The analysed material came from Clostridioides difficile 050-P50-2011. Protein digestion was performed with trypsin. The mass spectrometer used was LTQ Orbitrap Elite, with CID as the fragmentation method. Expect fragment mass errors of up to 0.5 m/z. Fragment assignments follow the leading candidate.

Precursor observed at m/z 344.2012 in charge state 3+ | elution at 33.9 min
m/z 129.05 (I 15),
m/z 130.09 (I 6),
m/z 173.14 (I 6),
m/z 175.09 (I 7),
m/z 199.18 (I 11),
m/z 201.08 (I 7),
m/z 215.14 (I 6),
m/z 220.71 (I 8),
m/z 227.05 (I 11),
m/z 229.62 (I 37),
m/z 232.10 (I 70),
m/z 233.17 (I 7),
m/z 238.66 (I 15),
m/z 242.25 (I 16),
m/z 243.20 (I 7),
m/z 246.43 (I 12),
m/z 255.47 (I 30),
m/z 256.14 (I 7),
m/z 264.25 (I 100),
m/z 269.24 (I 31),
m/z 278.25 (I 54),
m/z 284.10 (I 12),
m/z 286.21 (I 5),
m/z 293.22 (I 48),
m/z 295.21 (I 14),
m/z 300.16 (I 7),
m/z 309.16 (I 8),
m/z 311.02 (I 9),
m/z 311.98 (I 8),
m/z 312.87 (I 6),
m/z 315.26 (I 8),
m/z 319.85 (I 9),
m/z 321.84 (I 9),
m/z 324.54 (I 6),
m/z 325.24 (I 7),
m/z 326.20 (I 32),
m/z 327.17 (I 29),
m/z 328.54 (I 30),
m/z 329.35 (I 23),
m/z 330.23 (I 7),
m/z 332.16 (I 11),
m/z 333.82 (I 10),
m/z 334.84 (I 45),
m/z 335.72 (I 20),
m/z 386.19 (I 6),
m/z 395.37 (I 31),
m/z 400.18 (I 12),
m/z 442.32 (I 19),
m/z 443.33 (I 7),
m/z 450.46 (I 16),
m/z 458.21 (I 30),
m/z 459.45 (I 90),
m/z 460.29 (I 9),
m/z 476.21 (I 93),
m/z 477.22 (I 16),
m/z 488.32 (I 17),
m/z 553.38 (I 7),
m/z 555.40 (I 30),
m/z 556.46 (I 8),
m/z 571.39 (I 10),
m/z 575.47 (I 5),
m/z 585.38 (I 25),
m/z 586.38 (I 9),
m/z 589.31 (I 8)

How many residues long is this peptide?
Residue count: 9.

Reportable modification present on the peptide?
No reportable modification.

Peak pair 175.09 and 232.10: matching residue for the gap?
The two peaks differ by 57.01; this matches glycine (G), residue mass 57.02.

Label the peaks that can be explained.
175.09: y1 +R | 232.10: y2 +G | 476.21: y4 +ED | 238.66: y4++ | 589.31: y5 +L | 295.21: y5++ | 395.37: y7++ +VT | 459.45: y8++ +K | 242.25: b2 +LK | 442.32: b4 +VT | 555.40: b5 +L | 278.25: b5++ | 400.18: b7++ +ED | 215.14: y2-NH3 | 443.33: b4 13C | 477.22: y4 13C | 556.46: b5 13C

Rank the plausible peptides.
LKVTLEDGR
Conf.: confident
Runners-up: none

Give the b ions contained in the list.
b2, b4, b5 and b7.

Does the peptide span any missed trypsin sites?
It contains 1, located after K2.

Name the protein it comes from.
DNA-directed RNA polymerase subunit beta' (rpoC, Q18CF3), residues 540 to 548.

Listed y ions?
y1, y2, y4, y5, y7 and y8.